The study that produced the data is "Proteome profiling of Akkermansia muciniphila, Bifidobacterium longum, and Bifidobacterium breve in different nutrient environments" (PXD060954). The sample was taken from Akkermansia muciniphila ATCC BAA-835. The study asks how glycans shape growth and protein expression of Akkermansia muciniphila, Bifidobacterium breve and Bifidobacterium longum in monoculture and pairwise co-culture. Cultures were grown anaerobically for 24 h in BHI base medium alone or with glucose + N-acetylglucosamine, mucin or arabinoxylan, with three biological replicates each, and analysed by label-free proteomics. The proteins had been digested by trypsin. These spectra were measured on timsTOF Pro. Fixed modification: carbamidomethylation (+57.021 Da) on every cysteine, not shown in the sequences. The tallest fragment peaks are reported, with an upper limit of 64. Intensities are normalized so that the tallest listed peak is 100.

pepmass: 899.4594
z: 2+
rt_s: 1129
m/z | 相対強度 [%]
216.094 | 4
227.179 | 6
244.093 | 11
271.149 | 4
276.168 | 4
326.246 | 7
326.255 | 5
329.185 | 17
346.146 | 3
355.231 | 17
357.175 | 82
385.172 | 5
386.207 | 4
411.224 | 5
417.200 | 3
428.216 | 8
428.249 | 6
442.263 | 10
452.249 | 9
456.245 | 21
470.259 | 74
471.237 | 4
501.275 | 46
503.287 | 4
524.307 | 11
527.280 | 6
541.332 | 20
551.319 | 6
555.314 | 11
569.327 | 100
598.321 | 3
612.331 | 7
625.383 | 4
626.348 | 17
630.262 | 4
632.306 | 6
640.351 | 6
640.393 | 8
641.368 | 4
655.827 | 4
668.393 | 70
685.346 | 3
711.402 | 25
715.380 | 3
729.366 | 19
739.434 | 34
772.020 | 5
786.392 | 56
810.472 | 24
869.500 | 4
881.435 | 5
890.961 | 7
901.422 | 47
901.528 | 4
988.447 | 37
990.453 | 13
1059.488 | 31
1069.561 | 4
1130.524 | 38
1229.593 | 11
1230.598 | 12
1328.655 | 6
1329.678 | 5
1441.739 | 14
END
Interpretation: DGAILVVAASDGPMPQTR (confidence 99%)
Modified residues: none; Monoisotopic mass: 1796.9091 Da; Share of listed intensity explained: 77%; Backbone bonds with an ion: 13 of 17; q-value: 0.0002; Protein: Elongation factor Tu (tuf, B2UQY9); Residues: 100-117; Species: Akkermansia muciniphila; Observed mass: 1796.904 Da; Termini: one end was not made by the enzyme; Residues whose order the peaks leave open: D1-A3, P15-Q16, T17-R18
Explained peaks: 216.094: a3; 244.093: b3; 276.168: y2; 355.231: int. GAIL; 357.175: b4; 386.207: y3-H2O; 442.263: a5; 452.249: b5-H2O; 470.259: b5; 501.275: y4; 541.332: a6; 551.319: b6-H2O; 569.327: b6; 632.306: y5; 655.827: y13-H2O 2+; 668.393: b7; 729.366: y6; 739.434: b8; 786.392: y7; 810.472: b9; 890.961: p-NH3 2+; 901.422: y8; 988.447: y9; 1059.488: y10; 1069.561: b12; 1130.524: y11; 1229.593: y12; 1230.598: y12 iso1; 1328.655: y13; 1441.739: y14